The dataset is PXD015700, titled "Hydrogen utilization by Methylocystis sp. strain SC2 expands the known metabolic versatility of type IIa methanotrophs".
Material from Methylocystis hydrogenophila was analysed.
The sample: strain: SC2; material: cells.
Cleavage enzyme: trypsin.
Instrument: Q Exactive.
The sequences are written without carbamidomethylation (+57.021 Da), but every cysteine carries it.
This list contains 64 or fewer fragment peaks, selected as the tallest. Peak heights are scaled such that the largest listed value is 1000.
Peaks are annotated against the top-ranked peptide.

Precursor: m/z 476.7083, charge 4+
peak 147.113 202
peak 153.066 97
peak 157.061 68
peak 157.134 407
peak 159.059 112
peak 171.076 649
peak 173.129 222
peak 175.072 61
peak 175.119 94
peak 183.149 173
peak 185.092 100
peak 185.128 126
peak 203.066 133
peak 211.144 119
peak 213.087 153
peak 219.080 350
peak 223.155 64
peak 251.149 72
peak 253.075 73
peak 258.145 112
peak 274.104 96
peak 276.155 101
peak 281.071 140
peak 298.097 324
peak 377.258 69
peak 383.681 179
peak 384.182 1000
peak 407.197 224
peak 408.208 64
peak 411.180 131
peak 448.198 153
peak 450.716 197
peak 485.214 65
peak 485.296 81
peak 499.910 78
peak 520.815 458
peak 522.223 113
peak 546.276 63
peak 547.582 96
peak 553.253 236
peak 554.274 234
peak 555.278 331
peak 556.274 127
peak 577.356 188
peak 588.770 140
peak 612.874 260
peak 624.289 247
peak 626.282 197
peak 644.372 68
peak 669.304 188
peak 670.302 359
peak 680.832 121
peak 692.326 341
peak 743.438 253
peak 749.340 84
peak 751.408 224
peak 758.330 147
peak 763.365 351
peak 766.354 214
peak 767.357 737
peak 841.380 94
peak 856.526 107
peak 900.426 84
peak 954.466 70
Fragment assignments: 147.113: y1 | 276.155: y2 | 407.197: y3 | 522.223: y4 | 692.326: y6 | 763.365: y7 | 900.426: y8 | 450.716: y8++ | 588.770: y10++ | 624.289: y11++ | 680.832: y12++ | 499.910: y13+++ | 553.253: y14+++ | 258.145: y2-H2O | 219.080: a2 | 411.180: int(CHI) | 485.214: int(AFEH)
Rank 1: DMCHIAFEHAGLDMEK, probability 0.99
Monoisotopic mass: 1902.8063 Da | Matched intensity: 25% | Bond coverage: 12 of 15 | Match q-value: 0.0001 | Protein: GDP-mannose 4,6-dehydratase (gmd, A0A3G8M7U0) | Position in protein: 256-271 | Observed mass: 1902.804 Da | Order taken from the database: D1-M2, F7-E8, G11-L12